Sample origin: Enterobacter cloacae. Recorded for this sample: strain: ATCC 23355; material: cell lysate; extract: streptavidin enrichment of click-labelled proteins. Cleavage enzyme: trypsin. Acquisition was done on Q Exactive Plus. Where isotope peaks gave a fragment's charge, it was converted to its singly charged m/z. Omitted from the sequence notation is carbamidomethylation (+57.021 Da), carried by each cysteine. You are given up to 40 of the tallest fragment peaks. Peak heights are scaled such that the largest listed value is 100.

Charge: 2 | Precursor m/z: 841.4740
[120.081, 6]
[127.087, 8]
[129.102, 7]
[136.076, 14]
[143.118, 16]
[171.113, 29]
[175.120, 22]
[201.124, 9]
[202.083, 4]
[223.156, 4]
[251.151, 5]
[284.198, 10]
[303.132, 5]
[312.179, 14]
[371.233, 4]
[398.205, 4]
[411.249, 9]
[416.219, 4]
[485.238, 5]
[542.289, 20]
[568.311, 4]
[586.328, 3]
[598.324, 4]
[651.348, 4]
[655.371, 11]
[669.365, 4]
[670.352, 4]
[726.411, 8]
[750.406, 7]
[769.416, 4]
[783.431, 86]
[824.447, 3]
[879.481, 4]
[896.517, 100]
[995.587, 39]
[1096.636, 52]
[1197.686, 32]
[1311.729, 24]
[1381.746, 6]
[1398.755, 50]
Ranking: {"AVISNTTVIGAIMVHR": "99%"}
Modifications: none
Precursor error: -0.6 ppm
Share of listed intensity explained: 88%
Backbone bonds with an ion: 14 of 15
Stretches of unproven order: A1-V2
Annotated peaks: a(2) = 143.118, b(2) = 171.113, y(1) = 175.120, IS internal = 201.124, SN internal = 202.083, b(3) = 284.198, SNT internal = 303.132, y(2) = 312.179, b(4) = 371.233, y(3) = 411.249, ISNT internal = 416.219, y(4) = 542.289, b(6)-H2O = 568.311, b(6) = 586.328, y(5) = 655.371, b(7)-H2O = 669.365, y(6) = 726.411, b(8)-NH3 = 769.416, y(7) = 783.431, y(8)-NH3 = 879.481, y(8) = 896.517, y(9) = 995.587, y(10) = 1096.636, y(11) = 1197.686, y(12) = 1311.729, y(13) = 1398.755